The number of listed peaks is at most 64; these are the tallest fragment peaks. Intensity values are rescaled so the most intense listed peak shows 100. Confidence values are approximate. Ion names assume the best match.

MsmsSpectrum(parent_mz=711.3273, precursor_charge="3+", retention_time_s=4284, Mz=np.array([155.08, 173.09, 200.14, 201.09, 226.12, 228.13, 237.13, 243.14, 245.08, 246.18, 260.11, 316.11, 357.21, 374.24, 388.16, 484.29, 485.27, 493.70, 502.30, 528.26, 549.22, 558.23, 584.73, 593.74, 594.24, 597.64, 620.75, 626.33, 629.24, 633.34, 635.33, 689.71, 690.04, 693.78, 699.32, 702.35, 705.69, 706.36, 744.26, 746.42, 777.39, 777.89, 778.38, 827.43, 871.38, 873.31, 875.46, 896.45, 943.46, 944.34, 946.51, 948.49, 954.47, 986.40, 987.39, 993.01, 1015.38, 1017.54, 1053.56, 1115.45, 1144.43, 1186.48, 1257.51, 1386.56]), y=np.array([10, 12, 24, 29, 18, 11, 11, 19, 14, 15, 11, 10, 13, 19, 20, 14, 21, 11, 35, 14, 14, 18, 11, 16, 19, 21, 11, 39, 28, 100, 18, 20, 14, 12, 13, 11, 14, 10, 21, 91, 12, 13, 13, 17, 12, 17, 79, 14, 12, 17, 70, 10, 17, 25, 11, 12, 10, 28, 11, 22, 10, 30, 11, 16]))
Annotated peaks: 246.18 = y_2 +VK, 374.24 = y_3 +Q, 502.30 = y_4 +Q, 633.34 = y_5 +M, 746.42 = y_6 +L, 875.46 = y_7 +E, 946.51 = y_8 +A, 1017.54 = y_9 +A, 243.14 = b_2 +KN, 528.26 = b_5 +PGM, 699.32 = b_7 +GN, 871.38 = b_9 +GD, 986.40 = b_10 +D, 493.70 = b_10^2, 1115.45 = b_11 +E, 558.23 = b_11^2, 1186.48 = b_12 +A, 593.74 = b_12^2, 1257.51 = b_13 +A, 1386.56 = b_14 +E, 693.78 = b_14^2, 357.21 = y_3-NH3, 484.29 = y_4-H2O, 485.27 = y_4-NH3, 226.12 = b_2-NH3, 549.22 = b_11-H2O^2, 584.73 = b_12-H2O^2, 620.75 = b_13-NH3^2, 155.08 = internal PG, 173.09 = internal EA-CO, 200.14 = internal QV-CO, 201.09 = internal EA, 228.13 = internal QV, 245.08 = internal DE, 260.11 = internal MQ, 316.11 = internal DEA, 388.16 = internal MQQ
Peptide call: KNPGMGNGDDEAAELMQQVK
Confidence: 0.99
Close rivals: nothing close
Mods: none
Calculated monoisotopic mass: 2130.9674 Da
Error: -3.4 ppm
Share of listed intensity explained: 68%
Cleavages seen: 13 of 19
Precursor neutral mass: 2130.960 Da
Residues the ladder does not order: K1-N2, P3-M5, G6-N7, G8-D9, V19-K20

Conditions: The sample derives from Cricetulus griseus. Recorded for this sample: strain: CHO-K1 (monoclonal antibody producing); material: cells; medium: SFM-II; treatment: 37 °C (no shift). Digestion protease: trypsin. MS/MS on Orbitrap Eclipse, fragmentation by HCD.